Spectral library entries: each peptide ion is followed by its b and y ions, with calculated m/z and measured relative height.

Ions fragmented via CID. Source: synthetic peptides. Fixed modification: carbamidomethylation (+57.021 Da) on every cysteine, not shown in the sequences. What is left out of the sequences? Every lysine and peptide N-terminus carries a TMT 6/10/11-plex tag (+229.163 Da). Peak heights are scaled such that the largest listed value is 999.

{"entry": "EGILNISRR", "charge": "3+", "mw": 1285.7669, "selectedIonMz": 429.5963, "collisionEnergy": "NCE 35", "mass_to_charge": [166.114,175.119,209.630,266.172,323.193,331.220,359.213,379.735,416.234,418.252,464.788,529.318,531.336,556.835,642.402,645.379,756.445,758.463,869.529,956.561], "intensity": [20,240,10,100,160,40,60,120,170,430,230,999,110,729,270,80,260,20,20,10], "assignment": ["y2^2+","y1","y3^2+","y4^2+","y5^2+","y2","b1","y6^2+","b2","y3","y8^2+","b3","y4","b8^2+","b4","y5","b5","y6","b6","b7"]}

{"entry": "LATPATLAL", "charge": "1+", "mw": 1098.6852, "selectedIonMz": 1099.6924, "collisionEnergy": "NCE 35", "mass_to_charge": [343.254,414.291,515.339,585.361,612.392,683.429,686.408,757.445,784.477,897.561,968.598], "intensity": [70,130,460,90,10,160,20,100,370,669,999], "assignment": ["b1","b2","b3","y6","b4","b5","y7","y8","b6","b7","b8"]}

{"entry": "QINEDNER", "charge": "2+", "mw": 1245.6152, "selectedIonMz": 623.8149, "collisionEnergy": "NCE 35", "mass_to_charge": [175.119,267.119,304.162,331.641,358.229,418.204,445.204,471.313,533.231,585.356,662.274,714.398,776.317,829.425,889.401,943.468,1072.511], "intensity": [30,30,60,30,290,679,10,220,230,180,60,180,130,999,230,140,260], "assignment": ["y1","y4^2+","y2","y5^2+","b1","y3","y7^2+","b2","y4","b3","y5","b4","y6","b5","y7","b6","b7"]}

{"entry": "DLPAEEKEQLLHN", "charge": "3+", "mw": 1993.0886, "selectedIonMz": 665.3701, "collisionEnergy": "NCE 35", "mass_to_charge": [270.120,345.197,383.204,458.281,496.288,555.334,555.827,620.348,621.361,624.346,626.371,685.882,749.911,755.414,768.915,806.453,825.457,862.995,884.456,931.525], "intensity": [40,30,10,40,10,10,10,40,380,10,40,100,270,30,30,529,30,999,20,20], "assignment": ["y2","b1","y3","b2","y4","b3","y7^2+","y8^2+","b7^2+","y5","b4","b8^2+","b9^2+","b5","y11^2+","b10^2+","y12^2+","b11^2+","b6","b12^2+"]}

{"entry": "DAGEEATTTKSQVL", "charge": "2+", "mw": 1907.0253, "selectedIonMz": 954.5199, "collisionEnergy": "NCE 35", "mass_to_charge": [345.197,416.234,473.256,602.298,718.396,731.341,775.409,802.378,803.519,839.438,888.973,903.426,904.567,1004.473,1005.614,1105.521,1106.662,1177.699,1306.742,1435.784,1462.779,1492.806,1563.843], "intensity": [100,50,40,170,60,390,200,140,120,989,999,90,120,40,110,20,130,150,110,20,10,60,120], "assignment": ["b1","b2","b3","b4","y11^2+","b5","b11^2+","b6","y5","b12^2+","b13^2+","b7","y6","b8","y7","b9","y8","y9","y10","y11","b10","y12","y13"]}